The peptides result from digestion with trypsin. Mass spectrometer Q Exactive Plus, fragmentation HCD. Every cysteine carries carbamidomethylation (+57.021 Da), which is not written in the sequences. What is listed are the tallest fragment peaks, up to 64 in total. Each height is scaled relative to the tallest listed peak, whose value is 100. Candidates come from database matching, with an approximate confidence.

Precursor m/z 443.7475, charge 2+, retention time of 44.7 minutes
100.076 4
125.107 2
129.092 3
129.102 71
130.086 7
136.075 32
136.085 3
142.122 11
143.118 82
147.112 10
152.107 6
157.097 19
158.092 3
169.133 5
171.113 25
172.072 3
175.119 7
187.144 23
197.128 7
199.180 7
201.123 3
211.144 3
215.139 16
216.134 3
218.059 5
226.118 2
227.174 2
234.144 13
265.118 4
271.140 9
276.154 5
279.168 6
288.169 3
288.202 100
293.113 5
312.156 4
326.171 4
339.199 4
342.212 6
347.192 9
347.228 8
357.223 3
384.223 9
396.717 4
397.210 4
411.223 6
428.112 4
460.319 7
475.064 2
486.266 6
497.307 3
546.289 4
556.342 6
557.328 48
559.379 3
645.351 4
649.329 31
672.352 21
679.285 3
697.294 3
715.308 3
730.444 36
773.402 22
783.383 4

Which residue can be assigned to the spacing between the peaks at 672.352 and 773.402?
Subtraction gives 101.050, which matches the residue mass of threonine (T) (101.048).

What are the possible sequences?
LTDPLAEK
Conf.: 99%

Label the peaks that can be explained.
y1-H2O 129.102
y5 557.328
a2 187.144
y7 773.402
y6 672.352
b2 215.139
y1 147.112
y3 347.192
b2-H2O 197.128
y1-NH3 130.086
internal-PLAE 411.223
y5++ 279.168
y2 276.154
internal-DPLA 397.210
b3-H2O 312.156
internal-DPL 326.171

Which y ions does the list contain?
y1, y2, y3, y5, y6 and y7.